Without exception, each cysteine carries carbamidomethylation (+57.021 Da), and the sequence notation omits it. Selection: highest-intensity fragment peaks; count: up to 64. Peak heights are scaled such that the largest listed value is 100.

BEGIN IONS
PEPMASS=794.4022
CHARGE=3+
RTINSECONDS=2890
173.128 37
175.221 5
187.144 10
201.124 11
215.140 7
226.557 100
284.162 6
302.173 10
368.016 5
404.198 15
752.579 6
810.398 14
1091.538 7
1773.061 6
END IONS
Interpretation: TVTIEAFPHSTSLQAASVHPCK, uncertain, 60% or none of these, uncertain, 40%
Measured neutral mass: 2380.185 Da
Explained peaks: 173.128 (a2); 201.124 (b2); 284.162 (b3-H2O); 302.173 (b3); 404.198 (y3); 810.398 (y15++)

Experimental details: The sample was obtained from Fomitopsis pinicola. Enzyme used for proteolysis: trypsin. Spectrometer: Orbitrap Exploris 480.